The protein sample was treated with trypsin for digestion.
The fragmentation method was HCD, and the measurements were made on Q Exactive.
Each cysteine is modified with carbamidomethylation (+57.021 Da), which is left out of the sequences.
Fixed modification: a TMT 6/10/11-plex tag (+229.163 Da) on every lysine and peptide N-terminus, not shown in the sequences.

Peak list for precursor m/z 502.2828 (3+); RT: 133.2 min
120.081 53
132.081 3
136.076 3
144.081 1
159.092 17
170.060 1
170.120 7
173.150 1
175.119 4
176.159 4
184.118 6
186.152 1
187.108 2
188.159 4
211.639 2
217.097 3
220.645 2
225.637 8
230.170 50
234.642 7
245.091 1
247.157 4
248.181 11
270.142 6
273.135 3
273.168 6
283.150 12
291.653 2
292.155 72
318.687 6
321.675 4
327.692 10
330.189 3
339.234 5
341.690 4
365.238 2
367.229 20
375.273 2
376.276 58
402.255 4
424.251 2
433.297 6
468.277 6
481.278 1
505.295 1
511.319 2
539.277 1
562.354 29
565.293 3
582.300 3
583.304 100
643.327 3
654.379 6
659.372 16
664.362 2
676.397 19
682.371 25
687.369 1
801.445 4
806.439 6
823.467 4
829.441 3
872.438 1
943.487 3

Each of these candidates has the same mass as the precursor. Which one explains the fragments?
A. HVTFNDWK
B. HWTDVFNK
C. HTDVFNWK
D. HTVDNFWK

Choice C (HTDVFNWK). Counting the matched b and y ions gives 6 for A, 4 for B, 14 for C and 11 for D.

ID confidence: secure
Fragment ions: 376.28 y1+, 562.35 y2+, 676.40 y3+, 823.47 y4+, 367.23 b1+, 184.12 b1++, 468.28 b2+, 234.64 b2++, 583.30 b3+, 292.16 b3++, 682.37 b4+, 341.69 b4++, 829.44 b5+, 943.49 b6+, 273.17 y2-NH3++, 659.37 y3-NH3+, 330.19 y3-NH3++, 806.44 y4-NH3+, 225.64 b2-H2O++, 283.15 b3-H2O++, 664.36 b4-H2O+, 339.23 a1+, 654.38 a4+, 801.45 a5+, 120.08 imm. F, 159.09 imm. W, 230.17 whole tag